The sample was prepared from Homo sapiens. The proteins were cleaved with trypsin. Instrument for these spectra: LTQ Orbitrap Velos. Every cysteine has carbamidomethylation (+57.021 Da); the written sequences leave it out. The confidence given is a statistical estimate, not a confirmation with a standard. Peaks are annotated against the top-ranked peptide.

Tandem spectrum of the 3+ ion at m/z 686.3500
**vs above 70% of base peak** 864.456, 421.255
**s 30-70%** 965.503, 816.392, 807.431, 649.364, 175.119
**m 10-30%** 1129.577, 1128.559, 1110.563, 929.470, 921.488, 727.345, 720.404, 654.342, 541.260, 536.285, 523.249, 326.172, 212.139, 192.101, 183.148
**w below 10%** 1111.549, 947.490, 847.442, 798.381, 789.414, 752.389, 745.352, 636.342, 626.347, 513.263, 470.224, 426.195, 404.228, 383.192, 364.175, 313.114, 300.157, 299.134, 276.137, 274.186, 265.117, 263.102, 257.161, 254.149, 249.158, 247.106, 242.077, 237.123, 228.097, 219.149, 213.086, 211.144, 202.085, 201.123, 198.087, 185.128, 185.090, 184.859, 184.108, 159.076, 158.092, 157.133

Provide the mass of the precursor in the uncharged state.
Result 2056.028 Da; calc: (m/z − 1.00728) × 3.

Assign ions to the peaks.
y1 = 175.119, y2 = 274.186, y3 = 421.255, y4 = 536.285, y5 = 649.364, y6 = 720.404, y7 = 807.431, y8 = 864.456, y9 = 965.503, y10 = 1128.559, b2 = 276.137, b7 = 745.352, b8 = 816.392, b9 = 929.470, y1-NH3 = 158.092, y2-NH3 = 257.161, y7-H2O = 789.414, y9-H2O = 947.490, y10-H2O = 1110.563, y10-NH3 = 1111.549, b2-CH4SO = 212.139, b7-H2O = 727.345, b7-H2O++ = 364.175, b8-CH4SO = 752.389, b8-H2O = 798.381, int AL-CO = 157.133, int SA = 159.076, int PL-CO = 183.148, int AL = 185.128, int PL = 211.144, int YT-CO = 237.123, int YT-H2O = 247.106, int DF = 263.102, int YT = 265.117, int ALD = 300.157, int PLD = 326.172, int PLDG = 383.192, int PLDGS = 470.224, int PLDGSA = 541.260

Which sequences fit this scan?
M[Oxidation]KPLDGSALYTGSALDFVR - 99%

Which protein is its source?
Collagen alpha-3(VI) chain (COL6A3, P12111), residues 515 to 533.